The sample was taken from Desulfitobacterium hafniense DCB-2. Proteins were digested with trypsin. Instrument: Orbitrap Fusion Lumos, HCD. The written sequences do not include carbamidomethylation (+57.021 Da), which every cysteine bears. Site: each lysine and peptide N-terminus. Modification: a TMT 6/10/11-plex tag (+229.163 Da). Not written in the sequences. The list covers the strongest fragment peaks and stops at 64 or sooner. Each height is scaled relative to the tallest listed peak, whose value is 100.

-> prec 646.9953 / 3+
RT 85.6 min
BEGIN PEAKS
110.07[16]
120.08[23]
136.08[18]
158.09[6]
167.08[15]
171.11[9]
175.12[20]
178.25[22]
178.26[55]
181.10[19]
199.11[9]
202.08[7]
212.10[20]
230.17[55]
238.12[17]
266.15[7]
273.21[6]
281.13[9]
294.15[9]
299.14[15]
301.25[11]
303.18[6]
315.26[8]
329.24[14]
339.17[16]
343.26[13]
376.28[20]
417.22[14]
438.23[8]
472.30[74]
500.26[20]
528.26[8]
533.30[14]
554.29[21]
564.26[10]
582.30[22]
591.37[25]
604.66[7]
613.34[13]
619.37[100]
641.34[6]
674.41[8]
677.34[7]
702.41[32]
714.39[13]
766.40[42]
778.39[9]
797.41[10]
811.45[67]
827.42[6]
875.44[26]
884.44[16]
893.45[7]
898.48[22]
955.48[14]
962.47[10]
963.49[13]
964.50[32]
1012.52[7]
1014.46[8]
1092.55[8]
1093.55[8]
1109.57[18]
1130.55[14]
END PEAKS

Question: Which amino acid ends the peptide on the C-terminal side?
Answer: R = arginine.

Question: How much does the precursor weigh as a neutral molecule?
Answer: Neutral mass: 1937.964 Da; formula: (m/z − 1.00728) × 3.

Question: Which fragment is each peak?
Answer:
ion	m/z
y1 +R	175.12
y3 +AG	303.18
y4 +N	417.22
y5 +M[+15.9949]	564.26
y6 +L	677.34
y7 +T	778.39
y8 +P	875.44
y8++	438.23
y9 +S	962.47
b1 +L	343.26
b2 +E	472.30
b3 +F	619.37
b4 +M[+15.9949]	766.40
y1-NH3	158.09
y5-CH4SO	500.26
y6-CH4SO	613.34
y7-CH4SO	714.39
y8-CH4SO	811.45
y9-CH4SO	898.48
y10-CH4SO	1012.52
y11-CH4SO	1109.57
b4-CH4SO	702.41
a1	315.26
a3	591.37
internal PNS-H2O	281.13
internal PNS	299.14
F immonium	120.08
whole tag	230.17

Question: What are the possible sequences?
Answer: LEFM[+15.9949]PNSPTLM[+15.9949]NAGR (confidence 99%)

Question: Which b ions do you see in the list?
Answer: b1, b2, b3 and b4.

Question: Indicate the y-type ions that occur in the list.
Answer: y1, y3, y4, y5, y6, y7, y8 and y9.

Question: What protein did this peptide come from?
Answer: Ribonucleoside-diphosphate reductase (Dhaf_0267, B8G0R6), residues 79 to 93.

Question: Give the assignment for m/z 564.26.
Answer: Peak m/z 564.26 -> y5: the last 5 residues (MNAGR), charge 1+.